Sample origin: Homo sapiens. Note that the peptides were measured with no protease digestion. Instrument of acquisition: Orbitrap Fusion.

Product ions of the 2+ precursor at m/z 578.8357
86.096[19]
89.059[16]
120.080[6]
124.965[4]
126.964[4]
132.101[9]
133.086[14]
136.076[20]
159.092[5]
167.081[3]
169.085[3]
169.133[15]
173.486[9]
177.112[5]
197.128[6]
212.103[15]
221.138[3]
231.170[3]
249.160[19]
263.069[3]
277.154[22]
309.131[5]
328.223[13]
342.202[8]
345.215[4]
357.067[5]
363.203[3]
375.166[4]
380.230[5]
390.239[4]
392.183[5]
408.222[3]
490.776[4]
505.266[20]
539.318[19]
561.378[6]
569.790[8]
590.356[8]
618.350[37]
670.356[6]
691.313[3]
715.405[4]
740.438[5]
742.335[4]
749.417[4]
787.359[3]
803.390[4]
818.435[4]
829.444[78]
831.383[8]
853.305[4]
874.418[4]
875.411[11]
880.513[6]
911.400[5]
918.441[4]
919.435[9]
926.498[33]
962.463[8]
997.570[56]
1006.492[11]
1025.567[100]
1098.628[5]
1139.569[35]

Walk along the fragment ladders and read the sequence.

The precursor ion at m/z 578.8357 carries charge 2+, so its neutral mass is 1155.657 Da.

y ladder, starting at 19.018 for water plus a proton, read from the C-terminus:
y1 132.101: +113.083 = L/I
y2 231.170: +99.069 = V
y3 328.223: +97.053 = P
y5 539.318: +211.095 = a gap, perhaps N + P
y? 880.513: +341.195 = a gap of unknown composition
Step from the final y ion to the whole peptide (MH+): 276.15 = a gap, perhaps L/I + Y

b series read N-terminus first; origin at a proton (1.007):
b2 277.154: +276.147 = a gap, perhaps L/I + Y
b3 390.239: +113.085 = L/I
b4 505.266: +115.027 = D
b5 618.350: +113.084 = L/I
b6 715.405: +97.055 = P
b7 829.444: +114.039 = N
b8 926.498: +97.054 = P
b9 1025.567: +99.069 = V
Between the last b ion and the whole peptide (MH+ - H2O): 113.09 = L/I

The steps fix <276.147>LDLPNPVL, where a mass stands for residues that they leave open. Mass does not tell L from I, so L stands for either.

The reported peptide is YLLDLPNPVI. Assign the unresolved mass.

276.147 = YL (calculated 276.147)
Its calculated mass is 1155.654 Da, and the precursor gives 1155.657.

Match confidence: 99%
Annotated peaks:
- b9, 1025.567
- b7, 829.444
- a9, 997.570
- b5, 618.350
- b8, 926.498
- b2, 277.154
- Y immonium, 136.076
- b4, 505.266
- a2, 249.160
- L/I immonium, 86.096
- y5, 539.318
- int PV-CO, 169.133
- int PN, 212.103
- y3, 328.223
- y1, 132.101
- int LLD, 342.202
- a5, 590.356
- y8, 880.513
- int PV, 197.128
- b3, 390.239
- b6, 715.405
- y7-H2O, 749.417
- y2, 231.170
- int PNPV, 408.222